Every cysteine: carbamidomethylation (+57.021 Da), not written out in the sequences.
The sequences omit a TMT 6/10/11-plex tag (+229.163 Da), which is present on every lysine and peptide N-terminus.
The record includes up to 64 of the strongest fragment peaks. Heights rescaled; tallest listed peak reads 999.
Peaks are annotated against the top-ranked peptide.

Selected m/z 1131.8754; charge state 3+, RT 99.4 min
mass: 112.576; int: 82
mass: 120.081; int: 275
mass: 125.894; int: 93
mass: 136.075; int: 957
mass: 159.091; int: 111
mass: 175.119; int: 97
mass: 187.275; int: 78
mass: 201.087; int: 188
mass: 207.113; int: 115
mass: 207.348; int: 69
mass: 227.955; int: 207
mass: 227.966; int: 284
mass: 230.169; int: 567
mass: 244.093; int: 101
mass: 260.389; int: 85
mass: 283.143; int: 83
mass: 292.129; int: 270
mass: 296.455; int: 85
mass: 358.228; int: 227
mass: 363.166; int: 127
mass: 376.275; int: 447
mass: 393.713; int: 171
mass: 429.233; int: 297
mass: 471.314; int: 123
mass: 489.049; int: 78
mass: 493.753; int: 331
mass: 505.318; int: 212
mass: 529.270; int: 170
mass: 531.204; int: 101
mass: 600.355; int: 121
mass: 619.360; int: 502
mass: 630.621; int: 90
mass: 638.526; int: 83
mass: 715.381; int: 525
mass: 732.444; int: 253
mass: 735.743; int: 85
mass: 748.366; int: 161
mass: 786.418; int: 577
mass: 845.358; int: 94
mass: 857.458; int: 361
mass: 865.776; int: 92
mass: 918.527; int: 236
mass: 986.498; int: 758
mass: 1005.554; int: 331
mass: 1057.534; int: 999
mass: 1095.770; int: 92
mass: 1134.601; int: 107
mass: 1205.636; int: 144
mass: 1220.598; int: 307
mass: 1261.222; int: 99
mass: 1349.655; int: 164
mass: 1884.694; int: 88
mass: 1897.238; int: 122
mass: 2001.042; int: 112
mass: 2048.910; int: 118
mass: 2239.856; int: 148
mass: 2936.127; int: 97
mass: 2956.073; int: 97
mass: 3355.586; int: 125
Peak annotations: 376.275: y1 | 505.318: y2 | 619.360: y3 | 732.444: y4 | 918.527: y5 | 1005.554: y6 | 1134.601: y7 | 1205.636: y8 | 358.228: b1 | 471.314: b2 | 600.355: b3 | 715.381: b4 | 786.418: b5 | 857.458: b6 | 986.498: b7 | 1057.534: b8 | 1220.598: b9 | 201.087: int AE | 244.093: int NE | 292.129: int YQ | 363.166: int AYQ | 120.081: immonium F | 136.075: immonium Y | 159.091: immonium W | 230.169: tag ion
Match: QLEDAAEAYQFYTDANEAESWLNEK
Confidence: 0.99
Modifications: only the fixed ones
Error: -1.4 ppm
Explained intensity: 67%
Bonds covered: 17 of 24
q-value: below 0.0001
Species: Drosophila melanogaster

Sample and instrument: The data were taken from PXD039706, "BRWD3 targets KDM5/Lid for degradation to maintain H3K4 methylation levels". Sample from Drosophila melanogaster. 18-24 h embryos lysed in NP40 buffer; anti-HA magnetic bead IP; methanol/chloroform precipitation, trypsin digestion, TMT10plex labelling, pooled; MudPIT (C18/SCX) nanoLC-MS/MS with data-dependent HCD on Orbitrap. Experimental condition: material: embryos; time: 18-24 h after egg laying; extract: anti-HA immunoprecipitation; mixed conditions: BRWD3-HA IP and Oregon-R control IP, 3 replicates each. Proteolysis: trypsin. Instrument = Orbitrap Fusion; fragmentation = HCD.